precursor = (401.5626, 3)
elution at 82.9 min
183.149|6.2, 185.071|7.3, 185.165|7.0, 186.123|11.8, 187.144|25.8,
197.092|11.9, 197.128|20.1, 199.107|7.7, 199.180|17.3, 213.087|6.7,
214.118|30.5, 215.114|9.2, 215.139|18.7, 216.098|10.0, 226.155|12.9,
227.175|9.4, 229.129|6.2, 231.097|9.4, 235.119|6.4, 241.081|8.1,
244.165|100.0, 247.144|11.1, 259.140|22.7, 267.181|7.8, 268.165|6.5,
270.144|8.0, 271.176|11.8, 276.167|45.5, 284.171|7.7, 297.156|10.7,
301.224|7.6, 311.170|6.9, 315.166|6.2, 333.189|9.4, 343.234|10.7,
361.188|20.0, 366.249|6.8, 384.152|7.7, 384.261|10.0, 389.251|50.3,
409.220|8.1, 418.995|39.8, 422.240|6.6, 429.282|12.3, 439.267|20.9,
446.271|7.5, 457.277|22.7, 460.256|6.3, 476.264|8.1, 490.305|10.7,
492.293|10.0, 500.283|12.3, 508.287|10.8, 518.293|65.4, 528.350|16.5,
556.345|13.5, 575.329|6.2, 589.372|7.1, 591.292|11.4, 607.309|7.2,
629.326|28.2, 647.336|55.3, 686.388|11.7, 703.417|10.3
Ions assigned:
ion	m/z
y_3-H2O^2+	186.123
int(GAS)	216.098
y_2-NH3	259.140
y_2	276.167
y_5-H2O^2+	315.166
y_3	389.251
a_5	429.282
b_5-H2O	439.267
b_5	457.277
y_4-H2O	500.283
y_4	518.293
a_6	528.350
b_6	556.345
y_5-H2O	629.326
y_5	647.336
Interpretation: KIGASVEELTR
Chance of being right: 99%
Not ruled out: none in contention
Modified residues: none; Elemental formula: C51H91N15O18; Theoretical neutral mass: 1201.6667 Da; Explained intensity: 39%; Backbone bonds with an ion: 5 of 10; Observed mass: 1201.666 Da; Order not shown by the fragments: K1-S5, T10-R11

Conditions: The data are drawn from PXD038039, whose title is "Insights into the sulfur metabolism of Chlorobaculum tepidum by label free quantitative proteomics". The sample under study is from Chlorobaculum tepidum TLS. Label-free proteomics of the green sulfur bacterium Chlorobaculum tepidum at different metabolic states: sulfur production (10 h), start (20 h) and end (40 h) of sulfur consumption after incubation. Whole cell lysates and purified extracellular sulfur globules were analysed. Conditions of this sample: material: whole cell lysate; time: 40 hours post incubation. Proteins were digested with trypsin. Precursors were fragmented using HCD.